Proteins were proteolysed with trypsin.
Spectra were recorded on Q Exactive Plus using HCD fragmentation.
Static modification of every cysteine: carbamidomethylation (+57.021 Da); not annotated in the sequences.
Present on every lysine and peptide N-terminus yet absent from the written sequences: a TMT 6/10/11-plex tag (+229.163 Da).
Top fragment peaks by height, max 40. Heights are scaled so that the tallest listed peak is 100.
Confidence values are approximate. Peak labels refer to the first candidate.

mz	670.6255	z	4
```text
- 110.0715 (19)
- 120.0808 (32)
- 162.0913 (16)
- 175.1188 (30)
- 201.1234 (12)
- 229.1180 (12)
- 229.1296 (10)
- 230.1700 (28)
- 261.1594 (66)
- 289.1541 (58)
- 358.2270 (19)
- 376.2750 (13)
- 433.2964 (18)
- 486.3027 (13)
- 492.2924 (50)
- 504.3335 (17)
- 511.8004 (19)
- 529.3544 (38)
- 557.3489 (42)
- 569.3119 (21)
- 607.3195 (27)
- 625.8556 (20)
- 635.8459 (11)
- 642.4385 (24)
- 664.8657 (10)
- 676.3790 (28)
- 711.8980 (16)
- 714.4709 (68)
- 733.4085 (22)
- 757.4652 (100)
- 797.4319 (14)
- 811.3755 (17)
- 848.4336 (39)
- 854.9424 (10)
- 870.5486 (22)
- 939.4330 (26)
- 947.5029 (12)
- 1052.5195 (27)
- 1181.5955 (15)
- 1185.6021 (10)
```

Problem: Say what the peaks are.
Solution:
* 376.2750 = y_1
* 433.2964 = y_2
* 504.3335 = y_3
* 714.4709 = y_5
* 511.8004 = y_8^2
* 569.3119 = y_9^2
* 625.8556 = y_10^2
* 676.3790 = y_11^2
* 711.8980 = y_12^2
* 797.4319 = y_14^2
* 854.9424 = y_15^2
* 529.3544 = b_3
* 642.4385 = b_4
* 757.4652 = b_5
* 870.5486 = b_6
* 201.1234 = int(ID-28)
* 229.1180 = int(ID)
* 110.0715 = Imm-H
* 230.1700 = cleaved tag

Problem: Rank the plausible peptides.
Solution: LSVIDITDGNATLDGNHPLAGK (confidence 99%)

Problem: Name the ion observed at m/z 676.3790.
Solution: Identity of m/z 676.3790: y_11^2 - the last 11 residues (TLDGNHPLAGK), charge 2+.